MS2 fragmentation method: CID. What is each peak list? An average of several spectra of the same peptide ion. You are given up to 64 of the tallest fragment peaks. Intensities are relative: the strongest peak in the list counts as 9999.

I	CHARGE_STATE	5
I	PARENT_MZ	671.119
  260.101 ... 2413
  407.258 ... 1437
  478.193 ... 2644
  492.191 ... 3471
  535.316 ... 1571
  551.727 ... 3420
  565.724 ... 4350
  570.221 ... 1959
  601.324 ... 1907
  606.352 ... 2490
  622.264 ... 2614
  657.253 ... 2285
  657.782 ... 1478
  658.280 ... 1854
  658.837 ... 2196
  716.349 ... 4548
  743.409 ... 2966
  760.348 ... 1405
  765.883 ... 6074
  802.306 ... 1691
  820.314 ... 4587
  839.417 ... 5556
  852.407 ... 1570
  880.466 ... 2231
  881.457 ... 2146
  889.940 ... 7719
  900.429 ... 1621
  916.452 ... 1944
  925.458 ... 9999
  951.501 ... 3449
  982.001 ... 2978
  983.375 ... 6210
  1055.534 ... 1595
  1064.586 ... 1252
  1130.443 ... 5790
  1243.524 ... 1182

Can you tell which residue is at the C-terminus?
K, that is, lysine.

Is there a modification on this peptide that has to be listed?
No.

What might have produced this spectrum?
MQPGYDHSYYFIATFVDDHIAHHAQFLK 0.99

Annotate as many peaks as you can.
b2 (260.101) | y3 (407.258) | y4 (535.316) | int PGYDH (570.221) | y10^2+ (601.324) | y5 (606.352) | int PGYDHS (657.253) | y11^2+ (658.837) | y12^2+ (716.349) | y6 (743.409) | y13^2+ (765.883) | y14^2+ (839.417) | y7 (880.466) | y7 iso1 (881.457) | y15^2+ (889.940) | y16-H2O^2+ (916.452) | y16^2+ (925.458) | y8 (951.501) | y17^2+ (982.001) | y18^2+ (1055.534) | y9 (1064.586)

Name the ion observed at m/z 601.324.
The peak at m/z 601.324 comes from y10^2+, that is, the last 10 residues (HIAHHAQFLK), charge 2+.

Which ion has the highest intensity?
The m/z 925.458 peak is y16^2+, meaning the last 16 residues (ATFVDDHIAHHAQFLK), charge 2+.